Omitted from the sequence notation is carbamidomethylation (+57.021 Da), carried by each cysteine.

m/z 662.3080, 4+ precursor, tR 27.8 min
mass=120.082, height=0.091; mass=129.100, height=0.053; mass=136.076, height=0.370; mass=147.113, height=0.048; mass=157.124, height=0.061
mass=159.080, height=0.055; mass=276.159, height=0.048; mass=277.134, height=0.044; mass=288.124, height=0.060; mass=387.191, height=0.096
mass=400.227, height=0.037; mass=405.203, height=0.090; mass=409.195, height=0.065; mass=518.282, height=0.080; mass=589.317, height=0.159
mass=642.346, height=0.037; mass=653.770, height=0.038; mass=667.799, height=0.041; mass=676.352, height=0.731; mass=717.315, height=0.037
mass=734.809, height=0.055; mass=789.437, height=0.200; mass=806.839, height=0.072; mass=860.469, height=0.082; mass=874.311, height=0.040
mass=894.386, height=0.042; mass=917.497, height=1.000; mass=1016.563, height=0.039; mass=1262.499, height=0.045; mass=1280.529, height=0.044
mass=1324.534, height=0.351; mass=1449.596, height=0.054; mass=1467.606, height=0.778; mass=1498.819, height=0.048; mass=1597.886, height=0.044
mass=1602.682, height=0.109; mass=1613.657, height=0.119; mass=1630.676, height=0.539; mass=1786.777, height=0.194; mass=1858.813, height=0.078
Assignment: RHDGKYCGYNTDYVGAISAIEEK
Probability correct: 0.99
Molecular formula: C114H172N32O39S
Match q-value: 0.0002
Order not shown by the fragments: R1-D3, G4-D12
Peak identities: 136.076 immonium Y | 147.113 y1 | 276.159 y2 | 387.191 y3-H2O | 405.203 y3 | 409.195 b3 | 518.282 y4 | 589.317 y5 | 676.352 y6 | 789.437 y7 | 806.839 b13-H2O^2 | 860.469 y8 | 917.497 y9 | 1016.563 y10 | 1449.596 b12-H2O | 1467.606 b12 | 1602.682 a13 | 1613.657 b13-NH3 | 1630.676 b13 | 1786.777 b15

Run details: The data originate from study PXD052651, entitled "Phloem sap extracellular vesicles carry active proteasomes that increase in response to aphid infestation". The material is from Cucumis melo var. momordica. The protease used was trypsin. Data acquired on TripleTOF 5600.